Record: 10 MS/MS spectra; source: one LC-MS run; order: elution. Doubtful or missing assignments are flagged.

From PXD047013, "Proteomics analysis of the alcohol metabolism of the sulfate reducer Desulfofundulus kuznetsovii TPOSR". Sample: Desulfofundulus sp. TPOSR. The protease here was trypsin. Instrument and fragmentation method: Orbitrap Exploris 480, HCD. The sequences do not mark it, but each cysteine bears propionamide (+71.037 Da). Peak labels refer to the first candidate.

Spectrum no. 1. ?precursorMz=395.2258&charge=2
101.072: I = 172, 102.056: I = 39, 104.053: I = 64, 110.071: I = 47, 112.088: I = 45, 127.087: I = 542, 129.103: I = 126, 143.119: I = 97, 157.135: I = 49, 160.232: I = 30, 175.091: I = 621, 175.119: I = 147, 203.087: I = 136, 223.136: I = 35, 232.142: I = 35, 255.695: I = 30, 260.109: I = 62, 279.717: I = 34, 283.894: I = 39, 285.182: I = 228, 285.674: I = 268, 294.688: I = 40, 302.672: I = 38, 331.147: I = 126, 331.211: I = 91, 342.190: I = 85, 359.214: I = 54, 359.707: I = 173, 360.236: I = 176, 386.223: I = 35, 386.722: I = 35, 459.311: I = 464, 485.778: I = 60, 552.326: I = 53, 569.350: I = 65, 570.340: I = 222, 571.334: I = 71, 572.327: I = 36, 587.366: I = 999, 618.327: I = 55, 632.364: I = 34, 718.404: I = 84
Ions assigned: 101.072 (immonium Q), 104.053 (immonium M), 112.088 (immonium R-17), 129.103 (y1-18), 175.091 (a2), 203.087 (b2), 260.109 (internal MQ), 285.674 (y5-17^2+), 331.147 (b3), 359.707 (y6^2+), 360.236 (y3), 386.223 (parent-18^2+), 459.311 (y4), 570.340 (y5-17), 587.366 (y5), 718.404 (y6)
Sequence: AMQVGRK
ID confidence: high, 90%
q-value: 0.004; Cleavage: one end was not made by the enzyme; Order not shown by the fragments: G5-K7

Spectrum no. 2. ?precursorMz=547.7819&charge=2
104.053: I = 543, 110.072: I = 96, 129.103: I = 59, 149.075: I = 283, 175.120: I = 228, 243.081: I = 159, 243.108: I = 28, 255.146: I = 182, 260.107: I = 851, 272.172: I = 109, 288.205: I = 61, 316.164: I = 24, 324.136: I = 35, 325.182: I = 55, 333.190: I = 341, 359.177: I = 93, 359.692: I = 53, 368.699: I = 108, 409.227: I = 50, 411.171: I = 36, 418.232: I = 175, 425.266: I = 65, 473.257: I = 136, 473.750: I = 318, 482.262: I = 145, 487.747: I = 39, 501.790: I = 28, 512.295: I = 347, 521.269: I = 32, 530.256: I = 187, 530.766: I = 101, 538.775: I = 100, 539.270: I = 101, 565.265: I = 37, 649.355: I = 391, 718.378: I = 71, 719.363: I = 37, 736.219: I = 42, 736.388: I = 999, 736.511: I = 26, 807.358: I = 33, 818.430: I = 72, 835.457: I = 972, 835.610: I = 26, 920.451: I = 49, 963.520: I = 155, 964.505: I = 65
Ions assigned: 104.053 (immonium M), 110.072 (immonium H), 175.120 (y1), 243.081 (b2-17), 260.107 (b2), 288.205 (y2), 325.182 (y5^2+), 359.177 (b3), 359.692 (y6-18^2+), 368.699 (y6^2+), 409.227 (y7-18^2+), 418.232 (y7^2+), 425.266 (y3), 473.257 (y8-18^2+), 473.750 (y8-17^2+), 482.262 (y8^2+), 512.295 (y4), 538.775 (parent-18^2+), 539.270 (parent-17^2+), 565.265 (b5-18), 649.355 (y5), 718.378 (y6-18), 719.363 (y6-17), 736.388 (y6), 807.358 (b7), 818.430 (y7-17), 835.457 (y7), 920.451 (b8), 963.520 (y8)
Sequence: MQVSHSHIR
ID confidence: very high, 99%
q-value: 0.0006; Cleavage: one end was not made by the enzyme; Order not shown by the fragments: none

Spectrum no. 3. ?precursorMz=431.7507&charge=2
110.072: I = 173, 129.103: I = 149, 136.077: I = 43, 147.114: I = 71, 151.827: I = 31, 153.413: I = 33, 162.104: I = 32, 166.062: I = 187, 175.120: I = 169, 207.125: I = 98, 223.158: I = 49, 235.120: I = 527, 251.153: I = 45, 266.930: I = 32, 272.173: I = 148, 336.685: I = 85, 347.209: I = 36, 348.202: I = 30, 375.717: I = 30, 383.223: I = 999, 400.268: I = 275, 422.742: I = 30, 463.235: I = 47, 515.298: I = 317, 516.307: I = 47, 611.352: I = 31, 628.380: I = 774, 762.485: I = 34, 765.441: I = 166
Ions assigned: 110.072 (immonium H), 175.120 (y1), 207.125 (a2), 223.158 (internal HI-28), 235.120 (b2), 251.153 (internal HI), 272.173 (y2), 348.202 (b3), 383.223 (y6^2+), 400.268 (y3), 422.742 (parent-18^2+), 463.235 (b4), 515.298 (y4), 611.352 (y5-17), 628.380 (y5), 765.441 (y6)
Sequence: PHIDKPR
ID confidence: very high, 99%
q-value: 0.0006; Cleavage: one end was not made by the enzyme; Order not shown by the fragments: none

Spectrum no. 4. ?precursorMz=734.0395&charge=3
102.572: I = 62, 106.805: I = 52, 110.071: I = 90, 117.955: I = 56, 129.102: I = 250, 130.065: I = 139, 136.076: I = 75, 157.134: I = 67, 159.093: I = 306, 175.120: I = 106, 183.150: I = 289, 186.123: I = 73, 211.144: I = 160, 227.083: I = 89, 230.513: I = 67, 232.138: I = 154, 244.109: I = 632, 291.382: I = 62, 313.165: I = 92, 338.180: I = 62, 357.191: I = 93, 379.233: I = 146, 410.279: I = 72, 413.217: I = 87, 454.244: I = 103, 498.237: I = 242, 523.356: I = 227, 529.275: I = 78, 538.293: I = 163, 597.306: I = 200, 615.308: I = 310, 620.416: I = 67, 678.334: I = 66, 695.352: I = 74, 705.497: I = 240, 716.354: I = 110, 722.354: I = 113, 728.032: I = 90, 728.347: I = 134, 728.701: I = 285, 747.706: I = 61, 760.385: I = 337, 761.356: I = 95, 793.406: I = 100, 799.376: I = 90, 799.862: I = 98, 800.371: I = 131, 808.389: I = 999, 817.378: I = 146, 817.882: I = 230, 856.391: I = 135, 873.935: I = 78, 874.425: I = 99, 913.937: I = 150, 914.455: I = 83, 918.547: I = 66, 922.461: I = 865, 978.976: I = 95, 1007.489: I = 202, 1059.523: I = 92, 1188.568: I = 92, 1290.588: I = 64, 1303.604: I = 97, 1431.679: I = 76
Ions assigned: 110.071 (immonium H), 136.076 (immonium Y), 159.093 (immonium W), 175.120 (y1), 183.150 (internal LP-28), 186.123 (internal GK), 211.144 (internal LP), 232.138 (y2), 244.109 (b2), 357.191 (b3), 413.217 (internal PIW(ox)), 454.244 (b4), 498.237 (y4), 597.306 (y5), 615.308 (y15^3+), 716.354 (y12^2+), 728.032 (parent-18^3+), 728.347 (parent-17^3+), 760.385 (y6), 793.406 (b13-18^2+), 808.389 (y13-18^2+), 817.378 (y13^2+), 817.882 (y13^2+ M+1), 873.935 (y14^2+), 913.937 (y15-17^2+), 922.461 (y15^2+), 1059.523 (y9), 1188.568 (y10), 1303.604 (y11), 1431.679 (y12)
Sequence: WGLPIW(ox)KDENGKYVHEGR
ID confidence: high, 90%
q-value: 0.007; Order not shown by the fragments: W1-G2, N10-K12, H15-E16

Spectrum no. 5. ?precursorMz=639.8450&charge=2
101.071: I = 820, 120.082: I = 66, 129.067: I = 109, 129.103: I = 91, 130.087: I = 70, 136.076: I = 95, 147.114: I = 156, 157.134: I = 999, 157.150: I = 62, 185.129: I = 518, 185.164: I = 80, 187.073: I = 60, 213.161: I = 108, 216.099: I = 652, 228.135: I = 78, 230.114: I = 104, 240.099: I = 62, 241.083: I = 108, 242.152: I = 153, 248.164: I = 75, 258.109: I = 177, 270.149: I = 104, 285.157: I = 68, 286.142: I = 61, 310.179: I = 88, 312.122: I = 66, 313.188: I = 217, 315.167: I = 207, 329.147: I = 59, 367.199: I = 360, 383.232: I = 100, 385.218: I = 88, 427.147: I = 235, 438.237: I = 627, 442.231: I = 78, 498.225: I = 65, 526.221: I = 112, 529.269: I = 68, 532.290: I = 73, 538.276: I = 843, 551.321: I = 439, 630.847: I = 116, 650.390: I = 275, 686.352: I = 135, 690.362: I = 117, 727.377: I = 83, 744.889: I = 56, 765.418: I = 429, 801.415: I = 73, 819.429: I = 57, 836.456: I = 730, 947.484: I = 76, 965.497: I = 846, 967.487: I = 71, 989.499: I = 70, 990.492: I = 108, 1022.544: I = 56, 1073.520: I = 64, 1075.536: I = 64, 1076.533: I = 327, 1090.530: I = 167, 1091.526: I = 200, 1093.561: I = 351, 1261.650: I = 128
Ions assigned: 101.071 (immonium Q), 129.067 (internal AG), 129.103 (y1-18), 130.087 (y1-17), 136.076 (immonium Y), 147.114 (y1), 157.134 (a2), 185.129 (b2), 185.164 (internal VI-28), 187.073 (internal AD), 213.161 (internal VI), 230.114 (internal QE-28), 240.099 (internal QE-18), 242.152 (internal LQ), 258.109 (internal QE), 286.142 (internal ADV), 310.179 (y2), 313.188 (b3), 329.147 (internal QEA), 367.199 (y3), 438.237 (y4), 442.231 (b4), 538.276 (y10-18^2+), 551.321 (y5), 650.390 (y6), 765.418 (y7), 819.429 (y8-17), 836.456 (y8), 947.484 (y9-18), 965.497 (y9), 1076.533 (y10-17), 1093.561 (y10)
Sequence: ALQEADVIAGYK as its M+1 isotope
ID confidence: very high, 99%
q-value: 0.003; Order not shown by the fragments: A1-L2

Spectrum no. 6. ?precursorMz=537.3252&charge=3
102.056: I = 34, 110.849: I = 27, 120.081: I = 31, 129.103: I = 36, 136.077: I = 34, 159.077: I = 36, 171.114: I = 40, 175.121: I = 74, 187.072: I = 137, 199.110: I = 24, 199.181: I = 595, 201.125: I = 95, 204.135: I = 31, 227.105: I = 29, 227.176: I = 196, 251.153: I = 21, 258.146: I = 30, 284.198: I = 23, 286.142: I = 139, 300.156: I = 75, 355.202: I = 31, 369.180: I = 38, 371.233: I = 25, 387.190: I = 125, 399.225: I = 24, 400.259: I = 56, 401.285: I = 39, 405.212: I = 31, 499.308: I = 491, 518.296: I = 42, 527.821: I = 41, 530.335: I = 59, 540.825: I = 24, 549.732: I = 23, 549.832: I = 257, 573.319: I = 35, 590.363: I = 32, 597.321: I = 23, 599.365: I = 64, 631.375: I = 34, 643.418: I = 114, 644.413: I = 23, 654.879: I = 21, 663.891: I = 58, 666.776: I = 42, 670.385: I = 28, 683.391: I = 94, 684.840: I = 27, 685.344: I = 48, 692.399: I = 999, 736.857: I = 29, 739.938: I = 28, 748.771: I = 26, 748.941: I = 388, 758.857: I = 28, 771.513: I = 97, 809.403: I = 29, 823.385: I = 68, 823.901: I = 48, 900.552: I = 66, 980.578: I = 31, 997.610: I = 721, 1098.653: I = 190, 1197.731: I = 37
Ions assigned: 102.056 (immonium E), 159.077 (internal GE-28), 171.114 (internal LG), 175.121 (y1), 187.072 (internal GE), 199.110 (internal TP), 199.181 (a2), 201.125 (internal VT), 227.105 (internal PE), 227.176 (b2), 258.146 (internal EK), 284.198 (b3), 286.142 (internal GEV), 300.156 (internal LGE), 355.202 (internal PEK), 371.233 (internal EKL), 387.190 (internal GEVT), 399.225 (internal LGEV), 499.308 (y8^2+), 530.335 (y4), 540.825 (b10^2+), 549.832 (y9^2+), 590.363 (y10-18^2+), 599.365 (y10^2+), 643.418 (y5), 654.879 (y11-18^2+), 663.891 (y11^2+), 683.391 (y12-18^2+), 692.399 (y12^2+), 739.938 (y13-18^2+), 748.941 (y13^2+), 771.513 (y6), 900.552 (y7), 980.578 (y8-17), 997.610 (y8), 1098.653 (y9), 1197.731 (y10)
Sequence: ILGEVTPEKLE(me)IVR
ID confidence: moderate, 80%

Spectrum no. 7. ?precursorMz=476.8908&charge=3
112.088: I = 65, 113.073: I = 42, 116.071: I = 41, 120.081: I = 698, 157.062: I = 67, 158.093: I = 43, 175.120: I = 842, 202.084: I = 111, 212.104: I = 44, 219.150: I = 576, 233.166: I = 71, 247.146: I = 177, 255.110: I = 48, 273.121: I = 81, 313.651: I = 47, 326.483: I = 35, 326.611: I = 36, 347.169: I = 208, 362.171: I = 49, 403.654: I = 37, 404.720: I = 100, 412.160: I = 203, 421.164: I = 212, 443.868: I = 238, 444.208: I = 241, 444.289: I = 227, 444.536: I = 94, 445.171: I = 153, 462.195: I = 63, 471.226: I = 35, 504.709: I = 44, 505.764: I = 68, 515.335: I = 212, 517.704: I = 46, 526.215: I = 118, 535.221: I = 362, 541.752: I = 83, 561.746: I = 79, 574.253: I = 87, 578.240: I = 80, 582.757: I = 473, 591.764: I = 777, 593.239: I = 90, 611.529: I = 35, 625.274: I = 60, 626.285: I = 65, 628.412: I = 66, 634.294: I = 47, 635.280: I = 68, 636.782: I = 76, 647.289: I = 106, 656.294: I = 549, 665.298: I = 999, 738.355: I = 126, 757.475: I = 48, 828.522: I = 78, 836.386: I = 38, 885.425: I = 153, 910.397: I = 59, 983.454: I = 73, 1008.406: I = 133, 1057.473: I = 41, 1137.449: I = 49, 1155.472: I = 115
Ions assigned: 112.088 (immonium R-17), 120.081 (immonium F), 158.093 (y1-17), 175.120 (y1), 219.150 (a2), 247.146 (b2), 273.121 (y2-17), 347.169 (y3), 443.868 (y11^3+), 445.171 (y4-17), 462.195 (y4), 526.215 (y9-18^2+), 535.221 (y9^2+), 582.757 (y10-18^2+), 591.764 (y10^2+), 593.239 (y5), 626.285 (b5), 656.294 (y11-18^2+), 665.298 (y11^2+)
Sequence: VFIVEPLMDGDR with a calcium ion in place of two protons (+37.947 Da); the site is not settled
ID confidence: high, 90%

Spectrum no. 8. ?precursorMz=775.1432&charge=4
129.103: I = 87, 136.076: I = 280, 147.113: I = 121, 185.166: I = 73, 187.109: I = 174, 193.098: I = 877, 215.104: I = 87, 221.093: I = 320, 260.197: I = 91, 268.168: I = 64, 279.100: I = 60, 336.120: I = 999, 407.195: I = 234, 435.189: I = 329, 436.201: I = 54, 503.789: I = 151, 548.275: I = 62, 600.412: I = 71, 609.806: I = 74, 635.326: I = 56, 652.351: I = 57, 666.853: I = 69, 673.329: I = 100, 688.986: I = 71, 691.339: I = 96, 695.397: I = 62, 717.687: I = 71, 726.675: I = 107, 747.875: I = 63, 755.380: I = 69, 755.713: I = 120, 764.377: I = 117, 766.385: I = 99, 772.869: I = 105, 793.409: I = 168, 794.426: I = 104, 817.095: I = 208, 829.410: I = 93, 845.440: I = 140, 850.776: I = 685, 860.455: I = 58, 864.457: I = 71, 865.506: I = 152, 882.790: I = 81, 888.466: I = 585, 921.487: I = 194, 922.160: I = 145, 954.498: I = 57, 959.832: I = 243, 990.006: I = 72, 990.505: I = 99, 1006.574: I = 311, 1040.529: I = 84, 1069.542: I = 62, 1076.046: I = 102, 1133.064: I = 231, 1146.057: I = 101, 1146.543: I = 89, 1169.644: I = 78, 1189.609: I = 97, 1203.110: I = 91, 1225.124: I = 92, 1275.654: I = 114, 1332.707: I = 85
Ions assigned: 129.103 (y1-18), 136.076 (immonium Y), 147.113 (y1), 187.109 (internal DV-28), 193.098 (a2), 215.104 (internal DV), 221.093 (b2), 260.197 (y2), 279.100 (internal YD), 336.120 (b3), 407.195 (a4), 435.189 (b4), 503.789 (y9^2+), 548.275 (b5), 600.412 (y5), 666.853 (y11^2+), 755.380 (b14-18^2+), 755.713 (y19^3+), 764.377 (b14^2+), 793.409 (y20^3+), 817.095 (y21^3+), 850.776 (y22^3+), 888.466 (y23^3+), 921.487 (y24^3+), 959.832 (y25^3+), 990.006 (y16^2+), 990.505 (y16^2+ M+1), 1006.574 (y9), 1040.529 (y17^2+), 1076.046 (y18^2+), 1133.064 (y19^2+), 1169.644 (y10), 1189.609 (y20^2+), 1225.124 (y21^2+), 1275.654 (y22^2+), 1332.707 (y11)
Sequence: GYDVITAINATHDRTHYYPGHDNLLIK
ID confidence: very high, 99%
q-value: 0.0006; Cleavage: one end was not made by the enzyme; Order not shown by the fragments: G1-Y2, H12-R14, T15-H16, P19-D22, N23-L25

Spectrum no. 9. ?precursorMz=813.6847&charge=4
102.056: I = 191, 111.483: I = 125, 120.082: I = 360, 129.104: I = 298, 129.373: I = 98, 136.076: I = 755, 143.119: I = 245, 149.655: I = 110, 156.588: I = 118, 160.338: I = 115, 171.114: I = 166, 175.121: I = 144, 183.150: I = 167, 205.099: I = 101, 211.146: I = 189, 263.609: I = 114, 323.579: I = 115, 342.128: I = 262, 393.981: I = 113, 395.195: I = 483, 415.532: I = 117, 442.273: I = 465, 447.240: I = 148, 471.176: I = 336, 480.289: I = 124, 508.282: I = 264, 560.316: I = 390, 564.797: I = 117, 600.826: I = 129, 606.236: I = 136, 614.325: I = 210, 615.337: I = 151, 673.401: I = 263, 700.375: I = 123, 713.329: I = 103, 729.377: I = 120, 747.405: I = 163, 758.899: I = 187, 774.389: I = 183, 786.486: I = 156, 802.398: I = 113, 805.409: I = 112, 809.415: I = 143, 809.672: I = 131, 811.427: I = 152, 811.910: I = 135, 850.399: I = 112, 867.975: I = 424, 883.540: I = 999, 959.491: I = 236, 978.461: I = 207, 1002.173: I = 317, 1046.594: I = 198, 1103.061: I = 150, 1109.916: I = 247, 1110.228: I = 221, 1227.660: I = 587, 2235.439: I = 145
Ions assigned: 102.056 (immonium E), 120.082 (immonium F), 136.076 (immonium Y), 143.119 (a2), 171.114 (b2), 175.121 (y1), 183.150 (internal LP-28), 211.146 (internal LP), 342.128 (internal PDE), 395.195 (internal PPAE), 442.273 (y8^2+), 471.176 (internal PDEE), 508.282 (internal PPAEL), 560.316 (y5), 564.797 (b10^2+), 614.325 (b11^2+), 673.401 (y6), 758.899 (y13^2+), 786.486 (y7), 811.427 (b15^2+), 867.975 (b16^2+), 883.540 (y8), 1046.594 (y9), 1103.061 (b20^2+), 1227.660 (b11)
Sequence: GLGKFHPVEYVPPAELPDEEYPLILNTGR as its M+1 isotope
ID confidence: high, 90%
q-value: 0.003; Order not shown by the fragments: G1-L2, G3-Y10, P12-E15, P17-E20, L25-G28

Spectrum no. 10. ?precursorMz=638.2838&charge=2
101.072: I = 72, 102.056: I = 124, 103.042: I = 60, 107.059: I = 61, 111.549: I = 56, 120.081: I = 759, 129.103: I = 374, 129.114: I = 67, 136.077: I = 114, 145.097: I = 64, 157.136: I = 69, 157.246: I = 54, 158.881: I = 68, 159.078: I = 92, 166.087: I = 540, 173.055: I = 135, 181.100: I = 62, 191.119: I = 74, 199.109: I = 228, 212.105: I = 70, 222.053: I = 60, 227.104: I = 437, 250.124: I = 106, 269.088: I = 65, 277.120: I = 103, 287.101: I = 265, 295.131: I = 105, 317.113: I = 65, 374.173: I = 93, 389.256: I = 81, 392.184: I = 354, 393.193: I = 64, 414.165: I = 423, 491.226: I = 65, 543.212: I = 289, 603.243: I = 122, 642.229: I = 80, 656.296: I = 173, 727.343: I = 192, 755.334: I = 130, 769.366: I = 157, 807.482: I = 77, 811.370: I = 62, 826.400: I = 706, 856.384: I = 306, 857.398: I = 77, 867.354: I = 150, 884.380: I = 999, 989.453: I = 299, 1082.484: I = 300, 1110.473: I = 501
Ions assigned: 102.056 (immonium E), 120.081 (immonium F), 136.077 (immonium Y), 166.087 (y1), 173.055 (b2), 199.109 (internal PE-28), 227.104 (internal PE), 269.088 (b3-18), 277.120 (y2-18), 287.101 (b3), 295.131 (y2), 374.173 (y3-18), 392.184 (y3), 543.212 (y4), 603.243 (b6-17), 656.296 (y5), 769.366 (y6), 826.400 (y7), 856.384 (a8), 867.354 (b8-17), 884.380 (b8), 989.453 (y8), 1082.484 (a10), 1110.473 (b10)
Sequence: DGNYGLIEPEF plus a sodium ion in place of a proton (+21.982 Da), site not determined
ID confidence: high, 90%